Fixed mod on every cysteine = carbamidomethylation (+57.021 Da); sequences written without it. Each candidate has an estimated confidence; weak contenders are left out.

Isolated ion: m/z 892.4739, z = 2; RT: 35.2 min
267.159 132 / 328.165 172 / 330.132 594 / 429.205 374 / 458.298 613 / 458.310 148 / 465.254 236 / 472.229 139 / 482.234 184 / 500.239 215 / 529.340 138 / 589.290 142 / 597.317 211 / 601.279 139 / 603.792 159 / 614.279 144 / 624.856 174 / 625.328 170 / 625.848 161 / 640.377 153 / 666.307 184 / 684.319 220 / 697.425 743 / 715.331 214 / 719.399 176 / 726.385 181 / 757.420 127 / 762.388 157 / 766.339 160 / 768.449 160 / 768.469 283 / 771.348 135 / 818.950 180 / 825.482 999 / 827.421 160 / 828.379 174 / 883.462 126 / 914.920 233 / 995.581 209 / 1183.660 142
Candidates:
1) (+42.01)-SAEVATTSGLGAPAAPTLK [0.99]
Molecular formula: C77H130N20O28 | Theoretical neutral mass: 1782.9363 Da | Intensity explained: 60% | Backbone bonds with an ion: 10 of 18 | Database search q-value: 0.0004 | Order taken from the database: S1-E3, T7-S8, G9-L10, P13-A14, P16-K19
Annotated peaks:
330.13: b3
429.21: b4
458.30: y4
482.23: b5-H2O
500.24: b5
529.34: y5
601.28: b6
684.32: b7-H2O
697.43: y7
719.40: y16-NH3++
768.47: y8
771.35: b8-H2O
818.95: y18-H2O++
825.48: y9
828.38: b9-H2O
883.46: prec-H2O++
995.58: y11
1183.66: y13

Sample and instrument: The sample was taken from Chlamydomonas reinhardtii. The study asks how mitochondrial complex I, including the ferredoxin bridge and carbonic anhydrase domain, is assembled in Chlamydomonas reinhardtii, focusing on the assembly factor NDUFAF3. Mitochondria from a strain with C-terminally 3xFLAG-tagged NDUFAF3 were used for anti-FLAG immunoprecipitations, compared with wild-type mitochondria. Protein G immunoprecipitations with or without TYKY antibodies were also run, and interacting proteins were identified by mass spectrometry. Protein digestion was performed with trypsin. MS instrument: Q Exactive.